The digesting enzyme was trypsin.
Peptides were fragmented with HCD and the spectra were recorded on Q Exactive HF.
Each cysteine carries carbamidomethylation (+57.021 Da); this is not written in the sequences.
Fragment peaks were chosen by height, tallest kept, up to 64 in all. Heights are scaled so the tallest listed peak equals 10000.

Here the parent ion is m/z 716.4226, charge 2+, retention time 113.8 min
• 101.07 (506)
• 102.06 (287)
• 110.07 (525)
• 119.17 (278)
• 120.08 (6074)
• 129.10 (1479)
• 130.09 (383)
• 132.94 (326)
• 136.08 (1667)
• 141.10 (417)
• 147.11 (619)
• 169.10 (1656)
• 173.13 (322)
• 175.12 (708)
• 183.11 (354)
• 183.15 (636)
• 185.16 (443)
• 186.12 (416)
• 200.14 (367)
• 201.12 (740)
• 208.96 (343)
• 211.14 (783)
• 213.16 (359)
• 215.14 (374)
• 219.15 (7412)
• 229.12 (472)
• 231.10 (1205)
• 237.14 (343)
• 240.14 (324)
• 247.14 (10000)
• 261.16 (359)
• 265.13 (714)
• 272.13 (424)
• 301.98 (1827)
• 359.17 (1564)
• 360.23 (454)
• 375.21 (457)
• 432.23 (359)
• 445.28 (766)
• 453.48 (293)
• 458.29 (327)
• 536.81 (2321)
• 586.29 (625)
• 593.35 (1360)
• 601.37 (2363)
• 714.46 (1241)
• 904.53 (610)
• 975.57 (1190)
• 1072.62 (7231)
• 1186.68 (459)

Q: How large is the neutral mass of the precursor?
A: The m/z less the proton mass (1.00728), all multiplied by 2, is 1430.831 Da.

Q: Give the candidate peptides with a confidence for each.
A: FVLPAW[Trp->Kynurenin]LGVGAGLK 0.90

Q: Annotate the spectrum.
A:
247.14: b2
219.15: a2
1072.62: y11
120.08: immonium F
601.37: y7
536.81: y11++
169.10: internal-PA
359.17: internal-PAW[Trp->Kynurenin]
129.10: y1-H2O
593.35: y12++
714.46: y8
975.57: y10
211.14: internal-LP
445.28: y5
183.15: internal-LP-CO
147.11: y1
904.53: y9
375.21: internal-AW[Trp->Kynurenin]L
360.23: b3
185.16: internal-VL-CO
141.10: internal-PA-CO
130.09: y1-NH3
213.16: internal-VL

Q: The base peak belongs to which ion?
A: m/z 247.14 represents b2, namely the first 2 residues (FV), charge 1+.

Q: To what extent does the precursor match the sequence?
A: The expected m/z is 716.4216, making the error +1.4 ppm.

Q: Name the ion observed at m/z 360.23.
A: You are looking at b3 at m/z 360.23, which corresponds to the first 3 residues (FVL), charge 1+.

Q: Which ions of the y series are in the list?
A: y1, y5, y7, y8, y9, y10, y11 and y12.